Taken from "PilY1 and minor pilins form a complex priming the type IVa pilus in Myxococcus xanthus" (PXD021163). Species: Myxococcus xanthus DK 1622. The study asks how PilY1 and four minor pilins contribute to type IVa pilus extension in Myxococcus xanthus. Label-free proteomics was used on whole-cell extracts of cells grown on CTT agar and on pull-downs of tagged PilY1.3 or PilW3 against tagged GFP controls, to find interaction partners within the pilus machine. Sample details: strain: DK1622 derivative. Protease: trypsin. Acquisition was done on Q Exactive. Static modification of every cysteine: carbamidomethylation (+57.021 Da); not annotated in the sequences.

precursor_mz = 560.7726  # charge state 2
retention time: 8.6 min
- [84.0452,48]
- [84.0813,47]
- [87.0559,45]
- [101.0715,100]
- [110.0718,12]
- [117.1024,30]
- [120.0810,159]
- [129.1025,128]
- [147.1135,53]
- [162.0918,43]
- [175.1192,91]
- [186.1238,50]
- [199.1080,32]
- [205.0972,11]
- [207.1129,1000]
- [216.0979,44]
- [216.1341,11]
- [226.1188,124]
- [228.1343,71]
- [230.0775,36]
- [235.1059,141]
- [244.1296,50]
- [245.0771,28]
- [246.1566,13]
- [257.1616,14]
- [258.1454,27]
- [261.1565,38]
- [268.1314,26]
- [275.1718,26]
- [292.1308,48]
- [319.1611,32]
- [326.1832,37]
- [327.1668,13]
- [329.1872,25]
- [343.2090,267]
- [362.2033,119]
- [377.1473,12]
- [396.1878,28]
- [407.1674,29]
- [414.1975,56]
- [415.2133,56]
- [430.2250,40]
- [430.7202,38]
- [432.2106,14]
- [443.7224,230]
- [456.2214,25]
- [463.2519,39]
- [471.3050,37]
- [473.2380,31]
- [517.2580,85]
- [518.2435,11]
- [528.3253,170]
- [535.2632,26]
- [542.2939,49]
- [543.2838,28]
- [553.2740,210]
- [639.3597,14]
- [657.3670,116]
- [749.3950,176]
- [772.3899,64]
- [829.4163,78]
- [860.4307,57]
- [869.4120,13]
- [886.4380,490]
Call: SFGGDEGKPAR
Certainty: 0.99
Competing matches: nothing close
Modifications: none
Elemental formula: C47H73N15O17
Calculated mass: 1119.5309 Da
Error: -0.2 ppm
Explained intensity: 64%
Source protein: Pseudouridine synthase (rluB, Q1D5Q2)
Precursor neutral mass: 1119.531 Da
Peak assignments:
ion	m/z
immonium E-H2O	84.0452
immonium K-NH3	84.0813
immonium F	120.0810
y1	175.1192
internal GK	186.1238
internal FG	205.0972
a2	207.1129
internal GGD	230.0775
b2	235.1059
internal DE	245.0771
y2	246.1566
b3	292.1308
y3-NH3	326.1832
y6 2+	329.1872
y3	343.2090
internal FGGD	377.1473
y8 2+	415.2133
y9 2+	443.7224
y4	471.3050
y10 2+	517.2580
y5	528.3253
y6-H2O	639.3597
y6	657.3670
y7	772.3899
y8	829.4163
y9-NH3	869.4120
y9	886.4380
Likely interfering peptide: GSVQPVPHGDK, 2+, precursor 560.79. Ions: y1 147.1135, b3 244.1296, y3 319.1611, y4 456.2214, y5 553.2740, y7 749.3950